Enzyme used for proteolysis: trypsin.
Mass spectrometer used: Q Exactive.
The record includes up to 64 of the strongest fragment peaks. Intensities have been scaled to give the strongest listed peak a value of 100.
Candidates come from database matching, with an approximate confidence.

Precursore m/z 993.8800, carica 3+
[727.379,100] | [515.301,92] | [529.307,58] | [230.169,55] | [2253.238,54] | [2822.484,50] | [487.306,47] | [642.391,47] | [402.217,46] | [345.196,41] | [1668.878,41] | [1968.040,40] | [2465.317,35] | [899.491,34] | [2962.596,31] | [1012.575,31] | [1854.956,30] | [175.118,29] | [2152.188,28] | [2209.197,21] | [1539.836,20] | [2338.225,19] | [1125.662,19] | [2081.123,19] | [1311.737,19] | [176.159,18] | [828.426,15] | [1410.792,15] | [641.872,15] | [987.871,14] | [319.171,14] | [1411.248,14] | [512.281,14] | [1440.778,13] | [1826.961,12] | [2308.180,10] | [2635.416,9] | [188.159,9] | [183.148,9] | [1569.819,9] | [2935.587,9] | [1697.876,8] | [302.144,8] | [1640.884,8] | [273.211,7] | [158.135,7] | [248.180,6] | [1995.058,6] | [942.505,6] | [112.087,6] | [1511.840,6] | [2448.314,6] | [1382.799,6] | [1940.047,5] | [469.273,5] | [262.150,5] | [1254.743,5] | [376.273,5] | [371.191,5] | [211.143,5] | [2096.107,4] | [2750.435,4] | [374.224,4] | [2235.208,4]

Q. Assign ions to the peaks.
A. 175.118 (y1), 262.150 (y2), 319.171 (y3), 529.307 (y5), 642.391 (y6), 899.491 (y8), 1012.575 (y9), 1125.662 (y10), 1311.737 (y11), 1440.778 (y12), 1569.819 (y13), 1697.876 (y14), 2152.188 (y16), 2253.238 (y17), 2465.317 (y19), 2635.416 (y21), 345.196 (b1), 402.217 (b2), 515.301 (b3), 727.379 (b5), 828.426 (b6), 641.872 (b8(2+)), 1410.792 (b9), 1539.836 (b10), 1668.878 (b11), 1854.956 (b12), 1968.040 (b13), 2081.123 (b14), 2209.197 (b15), 2338.225 (b16), 302.144 (y3-17), 512.281 (y5-17), 2235.208 (y17-18), 374.224 (a2), 487.306 (a3), 1382.799 (a9), 1511.840 (a10), 1640.884 (a11), 1826.961 (a12), 1940.047 (a13), 987.871 (p-18(3+)), 183.148 (int LP-28), 211.143 (int LP), 371.191 (int IQE), 112.087 (immonium R-17), 230.169 (whole tag)

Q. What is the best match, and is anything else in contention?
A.
1. (tmt)-DGLPDTPK(tmt)QEEWLIQELPIGSR | high

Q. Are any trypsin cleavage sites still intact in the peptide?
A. Cleavage did not occur after K8; the total is 1.